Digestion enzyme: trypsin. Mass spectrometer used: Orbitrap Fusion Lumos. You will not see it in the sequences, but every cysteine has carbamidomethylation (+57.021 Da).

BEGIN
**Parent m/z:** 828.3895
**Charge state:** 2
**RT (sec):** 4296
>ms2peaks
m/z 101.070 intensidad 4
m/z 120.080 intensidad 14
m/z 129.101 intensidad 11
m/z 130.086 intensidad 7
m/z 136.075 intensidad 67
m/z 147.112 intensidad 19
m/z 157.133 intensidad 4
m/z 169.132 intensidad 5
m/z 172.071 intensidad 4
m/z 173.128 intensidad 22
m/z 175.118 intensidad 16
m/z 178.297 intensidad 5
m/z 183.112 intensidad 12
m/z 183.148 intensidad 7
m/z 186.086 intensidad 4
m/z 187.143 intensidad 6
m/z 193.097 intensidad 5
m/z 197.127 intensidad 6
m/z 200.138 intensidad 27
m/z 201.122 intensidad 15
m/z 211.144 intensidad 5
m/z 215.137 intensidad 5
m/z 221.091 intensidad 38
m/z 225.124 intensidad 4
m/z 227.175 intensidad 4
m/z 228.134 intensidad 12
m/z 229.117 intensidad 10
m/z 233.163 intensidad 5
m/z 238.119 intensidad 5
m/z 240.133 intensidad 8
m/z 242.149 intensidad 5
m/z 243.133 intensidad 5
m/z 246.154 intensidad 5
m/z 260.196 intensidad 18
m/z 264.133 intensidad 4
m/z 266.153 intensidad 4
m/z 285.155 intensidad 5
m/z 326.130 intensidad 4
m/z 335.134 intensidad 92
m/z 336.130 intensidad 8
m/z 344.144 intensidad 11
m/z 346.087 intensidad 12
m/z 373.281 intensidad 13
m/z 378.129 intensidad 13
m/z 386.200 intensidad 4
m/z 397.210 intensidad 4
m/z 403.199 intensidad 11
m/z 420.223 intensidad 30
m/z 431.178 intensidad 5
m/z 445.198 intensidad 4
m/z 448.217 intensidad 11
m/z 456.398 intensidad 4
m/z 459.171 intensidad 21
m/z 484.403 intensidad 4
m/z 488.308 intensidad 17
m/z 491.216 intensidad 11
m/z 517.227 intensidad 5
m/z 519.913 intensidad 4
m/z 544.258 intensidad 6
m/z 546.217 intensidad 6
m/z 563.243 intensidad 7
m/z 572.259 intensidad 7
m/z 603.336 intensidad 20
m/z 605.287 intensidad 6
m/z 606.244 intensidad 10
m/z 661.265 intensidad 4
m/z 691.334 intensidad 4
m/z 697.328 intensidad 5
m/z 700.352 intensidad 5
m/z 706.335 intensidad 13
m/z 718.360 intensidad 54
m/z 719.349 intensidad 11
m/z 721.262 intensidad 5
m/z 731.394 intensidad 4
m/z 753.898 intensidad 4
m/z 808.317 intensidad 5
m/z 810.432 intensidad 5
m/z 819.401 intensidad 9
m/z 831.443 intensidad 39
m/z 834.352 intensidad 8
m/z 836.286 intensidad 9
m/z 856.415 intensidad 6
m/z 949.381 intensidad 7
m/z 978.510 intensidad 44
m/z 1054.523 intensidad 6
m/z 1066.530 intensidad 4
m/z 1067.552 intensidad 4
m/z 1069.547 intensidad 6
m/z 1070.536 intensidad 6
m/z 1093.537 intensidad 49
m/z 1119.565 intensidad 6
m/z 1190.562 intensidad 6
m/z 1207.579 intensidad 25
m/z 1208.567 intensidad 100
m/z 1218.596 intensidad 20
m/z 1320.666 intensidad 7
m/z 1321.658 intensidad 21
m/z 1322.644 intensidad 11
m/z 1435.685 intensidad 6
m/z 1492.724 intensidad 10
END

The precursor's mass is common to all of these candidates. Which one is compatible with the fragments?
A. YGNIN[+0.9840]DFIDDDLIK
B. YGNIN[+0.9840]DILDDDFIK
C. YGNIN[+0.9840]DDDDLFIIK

Answer: A
How many b and y ions match? 17 for A, 13 for B and 14 for C.

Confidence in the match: firm, 99%
Ion assignments: {"147.112": "y1", "260.196": "y2", "373.281": "y3", "488.308": "y4", "603.336": "y5", "718.360": "y6", "831.443": "y7", "978.510": "y8", "1093.537": "y9", "1208.567": "y10", "1321.658": "y11", "1435.685": "y12", "1492.724": "y13", "221.091": "b2", "335.134": "b3", "448.217": "b4", "563.243": "b5", "129.101": "y1-H2O", "130.086": "y1-NH3", "700.352": "y6-H2O", "1190.562": "y10-H2O", "546.217": "b5-NH3", "808.317": "b7-NH3", "193.097": "a2", "420.223": "a4", "172.071": "internal GN", "200.138": "internal NI-CO", "201.122": "internal IN[+0.9840]-CO", "227.175": "internal LI", "228.134": "internal NI", "229.117": "internal IN[+0.9840]", "285.155": "internal GNI", "344.144": "internal IN[+0.9840]D", "346.087": "internal DDD", "378.129": "internal N[+0.9840]DF", "459.171": "internal IDDD", "491.216": "internal IN[+0.9840]DF", "120.080": "imm F", "136.075": "imm Y"}